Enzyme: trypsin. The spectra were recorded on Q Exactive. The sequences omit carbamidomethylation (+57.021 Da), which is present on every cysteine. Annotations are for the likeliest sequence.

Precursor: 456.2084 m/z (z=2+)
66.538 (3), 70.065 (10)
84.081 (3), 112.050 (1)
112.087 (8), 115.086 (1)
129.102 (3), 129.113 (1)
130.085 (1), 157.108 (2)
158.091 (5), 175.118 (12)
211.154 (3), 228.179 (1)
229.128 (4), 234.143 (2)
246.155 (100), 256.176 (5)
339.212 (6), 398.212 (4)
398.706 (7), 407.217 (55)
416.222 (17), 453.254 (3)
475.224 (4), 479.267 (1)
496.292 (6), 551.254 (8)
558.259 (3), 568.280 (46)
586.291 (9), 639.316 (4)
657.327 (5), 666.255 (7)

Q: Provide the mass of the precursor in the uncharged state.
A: By the relation M = (m/z − 1.00728) × 2, M is 910.402 Da.

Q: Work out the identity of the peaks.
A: 112.087 R-NH3 immonium; 129.113 a1; 157.108 y1-H2O; 158.091 y1-NH3; 175.118 y1; 228.179 a2; 229.128 y2-NH3; 246.155 y2; 256.176 b2; 339.212 b3-H3PO4; 407.217 prec-H3PO4^2; 453.254 b4-H3PO4; 475.224 y4; 558.259 y5-H3PO4; 568.280 b5-H3PO4; 639.316 b6-H3PO4; 657.327 y6-H3PO4; 666.255 b5

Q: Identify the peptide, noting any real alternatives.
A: RVT(ph)NDAR
Conf.: 0.99

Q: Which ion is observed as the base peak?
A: The ion at m/z 246.155 is y2, corresponding to the last 2 residues (AR), charge 1+.

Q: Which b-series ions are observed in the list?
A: b2 and b5.

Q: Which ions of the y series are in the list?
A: y1, y2 and y4.